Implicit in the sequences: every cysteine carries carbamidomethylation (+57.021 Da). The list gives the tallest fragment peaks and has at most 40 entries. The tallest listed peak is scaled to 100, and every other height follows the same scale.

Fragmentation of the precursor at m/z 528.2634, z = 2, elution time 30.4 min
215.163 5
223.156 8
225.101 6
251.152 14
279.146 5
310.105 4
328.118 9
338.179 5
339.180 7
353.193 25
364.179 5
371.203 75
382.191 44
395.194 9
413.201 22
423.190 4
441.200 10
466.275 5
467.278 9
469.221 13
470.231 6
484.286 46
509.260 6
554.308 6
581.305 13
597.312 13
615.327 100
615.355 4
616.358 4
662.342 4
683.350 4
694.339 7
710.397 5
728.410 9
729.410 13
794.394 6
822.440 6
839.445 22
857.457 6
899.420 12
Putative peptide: [Gln->pyro-Glu]-QSEIMLHSK
Probability: 99%
Modified residues: cyclisation to pyroglutamate on the N-terminus; Calculated mass: 1054.5117 Da; Mass error: +0.5 ppm; Residues whose order the peaks leave open: Q1-S2, H7-K9
Peaks accounted for: int(LH-CO) 223.156 | int(LH) 251.152 | b3-H2O 310.105 | b3 328.118 | y3-H2O 353.193 | y3 371.203 | int(MLH) 382.191 | a4 413.201 | b4-H2O 423.190 | b4 441.200 | y4-H2O 466.275 | int(MLHS) 469.221 | y4 484.286 | y5-H2O 597.312 | y5 615.327 | y6-H2O 710.397 | y6 728.410 | y7-H2O 839.445 | y7 857.457

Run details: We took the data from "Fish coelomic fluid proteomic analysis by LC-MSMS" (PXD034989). Digestion: trypsin. The experiment used timsTOF Pro as its mass spectrometer.